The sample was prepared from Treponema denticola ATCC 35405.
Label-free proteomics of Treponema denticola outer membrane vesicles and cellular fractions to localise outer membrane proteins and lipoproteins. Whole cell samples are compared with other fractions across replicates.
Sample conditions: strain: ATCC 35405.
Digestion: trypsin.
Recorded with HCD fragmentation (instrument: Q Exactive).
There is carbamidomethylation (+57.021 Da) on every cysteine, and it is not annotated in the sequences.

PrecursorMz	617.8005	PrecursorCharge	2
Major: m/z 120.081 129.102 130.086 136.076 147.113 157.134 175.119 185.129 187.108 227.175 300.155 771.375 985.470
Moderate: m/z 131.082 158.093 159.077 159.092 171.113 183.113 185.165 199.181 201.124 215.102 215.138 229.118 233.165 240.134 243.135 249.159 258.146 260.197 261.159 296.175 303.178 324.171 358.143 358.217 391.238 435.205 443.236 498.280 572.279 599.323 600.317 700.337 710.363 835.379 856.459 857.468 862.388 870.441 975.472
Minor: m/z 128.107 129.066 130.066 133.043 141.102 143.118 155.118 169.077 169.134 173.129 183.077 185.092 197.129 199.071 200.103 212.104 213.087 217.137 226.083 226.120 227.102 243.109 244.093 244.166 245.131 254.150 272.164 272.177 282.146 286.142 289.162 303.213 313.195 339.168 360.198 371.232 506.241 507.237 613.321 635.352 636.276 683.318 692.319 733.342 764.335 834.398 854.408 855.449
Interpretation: SALEAAWACQK
Probability: 0.90
Competing matches: none close
Chemical formula: C53H83N15O17S
Precursor mass error: +4.2 ppm
Cleavages seen: 7 of 10
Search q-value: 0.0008
Organism: Treponema denticola
Residues the ladder does not order: S1-A2, C9-Q10
Interpreted peaks:
- y1, 147.113
- y3, 435.205
- y4, 506.241
- y5, 692.319
- y7, 834.398
- b2, 159.077
- b3, 272.164
- y1-H2O, 129.102
- y1-NH3, 130.086
- y2-NH3, 258.146
- b3-H2O, 254.150
- a2, 131.082
- a3, 244.166
- imm C(cam), 133.043
- imm W, 159.092